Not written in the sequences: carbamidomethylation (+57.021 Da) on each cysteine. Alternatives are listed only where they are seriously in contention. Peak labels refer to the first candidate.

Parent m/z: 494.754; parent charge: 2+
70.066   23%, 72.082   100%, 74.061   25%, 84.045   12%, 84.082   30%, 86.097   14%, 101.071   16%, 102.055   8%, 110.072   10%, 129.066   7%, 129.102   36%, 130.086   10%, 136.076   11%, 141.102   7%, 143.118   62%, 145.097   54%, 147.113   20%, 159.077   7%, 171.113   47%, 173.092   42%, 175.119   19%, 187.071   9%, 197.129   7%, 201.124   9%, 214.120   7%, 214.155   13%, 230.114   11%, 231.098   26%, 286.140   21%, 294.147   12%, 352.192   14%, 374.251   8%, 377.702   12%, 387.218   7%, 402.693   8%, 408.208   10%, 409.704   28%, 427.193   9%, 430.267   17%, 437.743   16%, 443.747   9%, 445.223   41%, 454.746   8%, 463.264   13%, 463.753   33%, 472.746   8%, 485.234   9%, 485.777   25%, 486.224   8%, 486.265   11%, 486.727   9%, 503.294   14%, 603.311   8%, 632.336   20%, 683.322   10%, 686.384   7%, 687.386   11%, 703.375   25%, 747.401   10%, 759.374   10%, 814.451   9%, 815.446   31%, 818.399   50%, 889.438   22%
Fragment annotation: immonium V = 72.082, immonium E-H2O = 84.045, immonium K-NH3 = 84.082, immonium E = 102.055, y(1)-H2O = 129.102, y(1)-NH3 = 130.086, a(2) = 143.118, y(1) = 147.113, int. AD-CO = 159.077, b(2) = 171.113, int. AD = 187.071, b(3) = 286.140, y(6)²⁺ = 352.192, y(3) = 374.251, y(7)²⁺ = 409.704, y(8)²⁺ = 445.223, b(5) = 486.224, y(4)-NH3 = 486.265, y(4) = 503.294, y(5) = 632.336, y(6) = 703.375, y(7) = 818.399, y(8) = 889.438
Potential peptides:
  VADAEEARK (0.90)
Mods: none; Theoretical neutral mass: 987.4985 Da; Cleavages seen: 7 of 8; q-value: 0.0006; Measured neutral mass: 987.493 Da; Order not fixed by the main ion series: A7-R8

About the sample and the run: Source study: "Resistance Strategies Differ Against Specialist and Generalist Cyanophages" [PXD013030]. Experimental condition: organism: Synechococcus; treatment: cyanophage infection. The protein sample was treated with trypsin for digestion. The instrument in this experiment was Q Exactive; ions were fragmented by HCD.